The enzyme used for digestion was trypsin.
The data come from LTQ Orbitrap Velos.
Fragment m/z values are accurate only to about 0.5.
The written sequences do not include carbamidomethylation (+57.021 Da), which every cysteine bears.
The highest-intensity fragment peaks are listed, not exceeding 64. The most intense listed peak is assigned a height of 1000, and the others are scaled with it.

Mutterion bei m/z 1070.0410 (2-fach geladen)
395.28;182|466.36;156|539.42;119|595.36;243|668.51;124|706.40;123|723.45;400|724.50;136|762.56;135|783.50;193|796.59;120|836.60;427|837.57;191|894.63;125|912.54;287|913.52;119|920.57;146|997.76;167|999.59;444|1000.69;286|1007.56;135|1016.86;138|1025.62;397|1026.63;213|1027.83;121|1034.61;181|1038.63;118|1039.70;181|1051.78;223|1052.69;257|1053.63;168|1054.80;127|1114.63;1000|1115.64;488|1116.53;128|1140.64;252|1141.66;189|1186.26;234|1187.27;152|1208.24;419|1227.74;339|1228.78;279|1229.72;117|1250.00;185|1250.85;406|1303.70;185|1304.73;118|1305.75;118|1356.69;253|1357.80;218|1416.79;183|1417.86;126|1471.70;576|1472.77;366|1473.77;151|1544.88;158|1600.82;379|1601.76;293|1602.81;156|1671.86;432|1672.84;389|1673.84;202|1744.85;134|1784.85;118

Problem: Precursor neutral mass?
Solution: The m/z less the proton mass (1.00728), all multiplied by 2, is 2138.067 Da.

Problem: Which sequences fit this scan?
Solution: LGLALAEDEIDYLQEAFTK, 99%

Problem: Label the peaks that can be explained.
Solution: 395.28 y3, 466.36 y4, 539.42 b6, 595.36 y5, 668.51 b7, 706.40 y6-NH3, 723.45 y6, 724.50 y6 isotope, 783.50 b8, 836.60 y7 or y14++, 912.54 b9, 913.52 b9 isotope, 999.59 y8, 1000.69 y8 isotope, 1007.56 b10-H2O, 1025.62 b10, 1026.63 b10 isotope, 1114.63 y9, 1115.64 y9 isotope, 1140.64 b11, 1141.66 b11 isotope, 1227.74 y10, 1228.78 y10 isotope, 1303.70 b12, 1304.73 b12 isotope, 1356.69 y11, 1357.80 y11 isotope, 1416.79 b13, 1417.86 b13 isotope, 1471.70 y12, 1472.77 y12 isotope, 1544.88 b14, 1600.82 y13, 1601.76 y13 isotope, 1671.86 y14, 1672.84 y14 isotope, 1744.85 b16, 1784.85 y15